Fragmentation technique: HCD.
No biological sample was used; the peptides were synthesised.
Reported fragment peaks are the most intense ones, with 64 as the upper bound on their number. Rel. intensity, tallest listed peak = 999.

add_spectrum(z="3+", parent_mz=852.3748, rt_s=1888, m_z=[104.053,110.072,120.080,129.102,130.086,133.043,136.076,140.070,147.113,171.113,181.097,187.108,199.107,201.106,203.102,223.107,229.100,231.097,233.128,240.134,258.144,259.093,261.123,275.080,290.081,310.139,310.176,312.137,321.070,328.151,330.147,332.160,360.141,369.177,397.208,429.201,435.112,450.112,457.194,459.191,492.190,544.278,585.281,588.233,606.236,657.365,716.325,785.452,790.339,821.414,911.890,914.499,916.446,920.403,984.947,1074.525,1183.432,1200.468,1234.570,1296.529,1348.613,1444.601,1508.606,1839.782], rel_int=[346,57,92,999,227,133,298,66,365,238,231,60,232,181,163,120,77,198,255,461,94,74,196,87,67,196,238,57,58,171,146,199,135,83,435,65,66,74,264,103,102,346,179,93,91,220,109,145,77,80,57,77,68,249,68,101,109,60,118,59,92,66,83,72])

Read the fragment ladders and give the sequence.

Precursor m/z 852.3748, charge 3+, neutral mass 2554.103 Da.

For the y series, read from the C-terminus and start from water plus a proton (19.018):
y1 147.113: +128.095 = K
y2 310.176: +163.063 = Y
y3 397.208: +87.032 = S
y4 544.278: +147.070 = F
y5 657.365: +113.087 = L/I
y6 785.452: +128.087 = K
y7 914.499: +129.047 = E
y8 1074.525: +160.026 = C(+57.02)
y9 1234.570: +160.045 = C(+57.02)
y10 1348.613: +114.043 = N
y 1839.782: +491.169 = a stretch of undetermined residues
The last y ion falls 715.33 short of MH+, which corresponds to a stretch of undetermined residues

b series read N-terminus first; origin at a proton (1.007):
b2 229.100: +228.093 = a gap that could be D + L/I, or E + V, or M + P, or N + N
b3 330.147: +101.047 = T
b4 459.191: +129.044 = E
b5 588.233: +129.042 = E
b6 716.325: +128.092 = K

The steps fix {228.093}TEEK{491.169}NC(cam)C(cam)EKLFSYK, where a mass stands for residues that they leave open. Any L could be I.

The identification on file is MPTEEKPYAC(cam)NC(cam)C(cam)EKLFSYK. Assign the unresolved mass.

MP weighs 228.093, for the gap of 228.093.
PYAC(cam) weighs 491.184, for the gap of 491.169.
Whole peptide: calculated 2554.100 Da, measured 2554.103.

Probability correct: 99%
Marked peaks:
- y1, 147.113
- y2, 310.176
- y3, 397.208
- y3 2+, 199.107
- y4, 544.278
- y5, 657.365
- y6, 785.452
- y7, 914.499
- y8, 1074.525
- y9, 1234.570
- y10, 1348.613
- y12 2+, 790.339
- y14, 1839.782
- y14 2+, 920.403
- b2, 229.100
- b3, 330.147
- b4, 459.191
- b5, 588.233
- b6, 716.325
- y1-H2O, 129.102
- y1-NH3, 130.086
- y14-NH3 2+, 911.890
- b3-H2O, 312.137
- a2, 201.106
- int TE-CO, 203.102
- int TE, 231.097
- int PY-CO, 233.128
- int EK-H2O, 240.134
- int EK, 258.144
- int EE, 259.093
- int PY, 261.123
- int C(cam)N, 275.080
- int C(cam)E, 290.081
- int PTE-H2O, 310.139
- int C(cam)C(cam), 321.070
- int PTE, 328.151
- int PYA, 332.160
- int TEE, 360.141
- int C(cam)NC(cam), 435.112
- int C(cam)C(cam)E, 450.112
- int PTEE, 457.194
- int PYAC(cam), 492.190
- int PYAC(cam)N, 606.236
- immonium M, 104.053
- immonium F, 120.080
- immonium C(cam), 133.043
- immonium Y, 136.076